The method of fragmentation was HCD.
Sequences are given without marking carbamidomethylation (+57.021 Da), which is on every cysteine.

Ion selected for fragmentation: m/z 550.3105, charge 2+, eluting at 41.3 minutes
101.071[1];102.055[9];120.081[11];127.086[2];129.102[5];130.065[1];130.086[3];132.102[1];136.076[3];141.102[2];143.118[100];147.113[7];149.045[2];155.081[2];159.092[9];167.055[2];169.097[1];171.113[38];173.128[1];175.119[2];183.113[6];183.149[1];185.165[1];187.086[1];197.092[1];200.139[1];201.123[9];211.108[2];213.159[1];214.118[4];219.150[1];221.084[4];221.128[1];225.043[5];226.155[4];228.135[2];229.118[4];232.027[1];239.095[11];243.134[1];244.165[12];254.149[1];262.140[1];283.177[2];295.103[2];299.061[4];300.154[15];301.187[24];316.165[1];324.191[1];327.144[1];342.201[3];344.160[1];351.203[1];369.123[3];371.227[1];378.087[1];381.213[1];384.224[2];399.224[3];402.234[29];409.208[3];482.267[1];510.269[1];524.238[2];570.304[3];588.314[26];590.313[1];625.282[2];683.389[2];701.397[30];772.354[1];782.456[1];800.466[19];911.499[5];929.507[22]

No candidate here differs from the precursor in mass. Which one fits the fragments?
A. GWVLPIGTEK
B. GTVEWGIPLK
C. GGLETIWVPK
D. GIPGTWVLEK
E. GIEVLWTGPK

Option E, GIEVLWTGPK. Tally of matched b and y ions: 1 for A, 1 for B, 3 for C, 3 for D and 12 for E.

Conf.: 0.99
Ion assignments:
immonium E 102.055
int. GP-CO 127.086
y1-H2O 129.102
y1-NH3 130.086
a2 143.118
y1 147.113
int. GP 155.081
immonium W 159.092
b2 171.113
int. VL-CO 185.165
int. EV-CO 201.123
int. EV-H2O 211.108
int. VL 213.159
y2-H2O 226.155
int. EV 229.118
int. IE 243.134
y2 244.165
y3-H2O 283.177
b3 300.154
y3 301.187
y6-H2O^2 342.201
y6^2 351.203
a4 371.227
b4-H2O 381.213
y4-H2O 384.224
b4 399.224
y4 402.234
y5-H2O 570.304
y5 588.314
y6-H2O 683.389
y6 701.397
y7-H2O 782.456
y7 800.466
y8-H2O 911.499
y8 929.507